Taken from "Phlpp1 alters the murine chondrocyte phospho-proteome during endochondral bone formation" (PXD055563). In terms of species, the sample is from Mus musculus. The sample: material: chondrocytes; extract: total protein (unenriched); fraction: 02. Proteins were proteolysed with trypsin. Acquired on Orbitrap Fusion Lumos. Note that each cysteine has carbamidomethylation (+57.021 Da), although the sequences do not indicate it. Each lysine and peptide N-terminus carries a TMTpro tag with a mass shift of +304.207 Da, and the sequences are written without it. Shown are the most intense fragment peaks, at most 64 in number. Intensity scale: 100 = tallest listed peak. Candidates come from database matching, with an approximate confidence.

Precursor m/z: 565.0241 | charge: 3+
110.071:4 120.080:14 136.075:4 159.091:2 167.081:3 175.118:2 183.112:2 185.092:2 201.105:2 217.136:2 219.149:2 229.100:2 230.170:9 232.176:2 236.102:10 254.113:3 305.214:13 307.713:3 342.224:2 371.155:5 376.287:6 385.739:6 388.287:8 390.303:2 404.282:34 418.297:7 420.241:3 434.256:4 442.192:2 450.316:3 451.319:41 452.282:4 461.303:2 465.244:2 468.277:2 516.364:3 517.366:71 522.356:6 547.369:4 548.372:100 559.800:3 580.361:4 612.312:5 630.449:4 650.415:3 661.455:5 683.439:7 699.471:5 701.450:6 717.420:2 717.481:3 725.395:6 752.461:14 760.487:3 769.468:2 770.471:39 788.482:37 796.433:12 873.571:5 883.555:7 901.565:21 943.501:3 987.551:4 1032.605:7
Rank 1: VLPSSLMLPK
Posterior probability: 99%
Modifications: only the fixed ones | Chemical formula: C66[13C]14H139N13[15N]4O19S | Calculated mass: 1692.0505 Da | Share of listed intensity explained: 67% | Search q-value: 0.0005 | Organism: Mus musculus | Neutral mass: 1692.050 Da | Order not fixed by the main ion series: P3-S4
Annotation: y2+ 548.37, b2+ 517.37, y1+ 451.32, b5-H2O+ 770.47, b5+ 788.48, b1+ 404.28, b6+ 901.57, tag ion 305.21, b6-H2O+ 883.56, b7+ 1032.61, b4-H2O+ 683.44, a1+ 376.29, b4+ 701.45, y3+ 661.46, a6+ 873.57, int(PS-H2O) 167.08, a5+ 760.49, int(PS) 185.09